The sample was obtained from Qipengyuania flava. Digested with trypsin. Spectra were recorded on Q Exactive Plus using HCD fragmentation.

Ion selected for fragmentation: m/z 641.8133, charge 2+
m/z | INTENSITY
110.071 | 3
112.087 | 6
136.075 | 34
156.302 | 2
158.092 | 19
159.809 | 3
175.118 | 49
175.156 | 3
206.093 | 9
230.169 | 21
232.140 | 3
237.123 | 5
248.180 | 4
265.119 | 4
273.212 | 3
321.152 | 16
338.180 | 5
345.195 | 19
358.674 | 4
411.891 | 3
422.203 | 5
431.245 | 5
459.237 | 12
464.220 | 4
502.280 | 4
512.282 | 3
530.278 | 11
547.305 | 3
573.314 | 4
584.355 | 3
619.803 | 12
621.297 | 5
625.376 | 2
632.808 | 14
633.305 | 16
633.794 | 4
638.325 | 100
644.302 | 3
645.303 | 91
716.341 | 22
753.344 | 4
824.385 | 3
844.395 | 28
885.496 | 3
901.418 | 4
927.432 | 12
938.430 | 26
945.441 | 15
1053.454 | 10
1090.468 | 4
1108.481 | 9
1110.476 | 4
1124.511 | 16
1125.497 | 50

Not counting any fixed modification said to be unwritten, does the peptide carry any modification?
Yep: a TMT 6/10/11-plex tag on the N-terminus.

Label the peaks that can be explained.
m/z 175.118: y1 +R
m/z 338.180: y2 +Y
m/z 638.325: y5 +AQT
m/z 753.344: y6 +D
m/z 824.385: y7 +A
m/z 938.430: y8 +N
m/z 345.195: b1 +(tmt)-D
m/z 459.237: b2 +N
m/z 530.278: b3 +A
m/z 645.303: b4 +D
m/z 716.341: b5 +A
m/z 844.395: b6 +Q
m/z 945.441: b7 +T
m/z 158.092: y1-NH3
m/z 321.152: y2-NH3
m/z 422.203: y3-NH3
m/z 621.297: y5-NH3
m/z 927.432: b7-H2O
m/z 431.245: a2
m/z 502.280: a3
m/z 632.808: precursor-H2O++
m/z 633.305: precursor-NH3++
m/z 237.123: internal-TY-CO
m/z 265.119: internal-TY
m/z 112.087: immonium R-NH3
m/z 136.075: immonium Y
m/z 230.169: intact tag

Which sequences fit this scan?
(tmt)-DNADAQTYR
Match confidence: 99%
Other possibilities: nothing close